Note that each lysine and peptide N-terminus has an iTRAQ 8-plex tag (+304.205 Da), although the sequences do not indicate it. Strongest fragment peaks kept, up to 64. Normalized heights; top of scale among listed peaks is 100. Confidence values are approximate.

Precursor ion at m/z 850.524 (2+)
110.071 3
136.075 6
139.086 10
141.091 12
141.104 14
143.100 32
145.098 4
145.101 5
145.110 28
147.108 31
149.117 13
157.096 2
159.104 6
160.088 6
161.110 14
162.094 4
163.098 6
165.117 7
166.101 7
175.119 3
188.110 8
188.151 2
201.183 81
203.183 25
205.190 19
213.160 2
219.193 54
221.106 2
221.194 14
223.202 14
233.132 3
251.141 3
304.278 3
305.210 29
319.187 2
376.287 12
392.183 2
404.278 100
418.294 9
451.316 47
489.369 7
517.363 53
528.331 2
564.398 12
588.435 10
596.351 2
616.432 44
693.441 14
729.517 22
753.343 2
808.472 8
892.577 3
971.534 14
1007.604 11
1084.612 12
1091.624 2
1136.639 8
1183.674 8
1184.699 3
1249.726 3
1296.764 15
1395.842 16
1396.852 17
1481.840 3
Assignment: VLVLYDEIK (about even); alternatively VLVLYDELK (about even)
Measured neutral mass: 1699.033 Da
Marked peaks (first sequence): 136.075 [imm Y] | 213.160 [internal LV] | 305.210 [intact tag] | 376.287 [a1] | 404.278 [b1] | 451.316 [y1] | 489.369 [a2] | 517.363 [b2] | 564.398 [y2] | 588.435 [a3] | 616.432 [b3] | 693.441 [y3] | 729.517 [b4] | 808.472 [y4] | 892.577 [b5] | 971.534 [y5] | 1007.604 [b6] | 1084.612 [y6] | 1136.639 [b7] | 1183.674 [y7] | 1249.726 [b8] | 1296.764 [y8]

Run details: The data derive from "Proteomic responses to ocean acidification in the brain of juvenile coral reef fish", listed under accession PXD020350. Sampled organism(s): Acanthochromis polyacanthus. The digesting enzyme was trypsin. The mass spectrometer was Q Exactive HF.